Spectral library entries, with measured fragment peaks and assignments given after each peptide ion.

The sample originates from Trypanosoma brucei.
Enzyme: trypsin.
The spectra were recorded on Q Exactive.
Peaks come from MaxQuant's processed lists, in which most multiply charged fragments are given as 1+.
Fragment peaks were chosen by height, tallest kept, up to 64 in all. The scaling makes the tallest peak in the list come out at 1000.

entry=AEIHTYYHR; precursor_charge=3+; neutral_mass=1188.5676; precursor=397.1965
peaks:
101.071  63
102.056  280 Imm-E
110.072  913 Imm-H
115.087  115
120.081  189
129.103  619
130.087  114
136.076  1000 Imm-Y
141.066  67
141.102  65
147.113  156
155.082  181
157.097  72
157.134  191
158.092  87 y1-NH3
159.076  117
166.061  113
167.093  53
169.134  92
173.092  284 a2
173.128  85
175.119  662 y1
183.113  119
187.071  54
189.087  62
201.087  95 b2
234.124  55
235.144  191
239.972  60
240.134  75
249.126  424
249.159  98
251.150  197 int IH
270.108  74
271.146  58
312.178  108 y2
388.229  73
404.224  106
428.718  66
475.242  111 y3
490.260  135
496.250  75
504.764  141
517.272  495
519.250  60
541.287  169
547.285  123
550.765  70 y8-H2O(2+)
567.287  171
628.377  240
630.321  325
638.305  220 y4
664.301  86
678.318  52
681.334  129
694.318  410
716.368  96
739.354  550 y5
791.361  105
858.401  395 y6-H2O
876.413  315 y6
927.464  153
971.488  67 y7-H2O
1082.527  53
How sure: almost certain

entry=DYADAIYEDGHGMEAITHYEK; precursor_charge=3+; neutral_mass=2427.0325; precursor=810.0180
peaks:
110.072  130 Imm-H
120.081  38
129.103  92 y1-H2O
130.087  21 y1-NH3
136.076  234 Imm-Y
143.118  20
147.113  49 y1
157.133  26
175.119  42
187.072  45 int AD
191.082  29
206.082  26
207.115  23
233.093  38
251.103  1000 a2
258.109  86 int ADA
258.143  25 y2-H2O
276.156  30 y2
279.098  335 b2
293.114  22 int YE
300.156  29 int DAI
301.130  19 int HY
350.136  90 b3
371.193  19 int ADAI
373.137  19
439.219  127 y3
448.252  19
465.162  80 b4
466.278  41
508.203  21 a5
536.200  97 b5
574.227  29
576.278  77 y4
628.343  19
649.284  20 b6
677.325  115 y5
790.409  25 y6
799.856  26 y14-H2O(2+)
803.434  26
861.446  41 y7
1003.588  29
1032.440  20
1091.530  24
1121.535  22 y9
1178.551  157 y10
1241.785  144
1315.601  62 y11
1341.557  32
1372.626  65
1372.637  57 y12
1487.641  30
1487.665  72 y13
1633.647  35
1745.746  37
1761.764  75 y15-H2O
1779.762  449 y15
1892.856  176 y16
1945.867  22 y17-H2O
1963.888  149 y17
2060.902  29 y18-H2O
2078.917  198 y18
2131.931  48 y19-H2O
2149.958  212 y19
3004.744  72
How sure: almost certain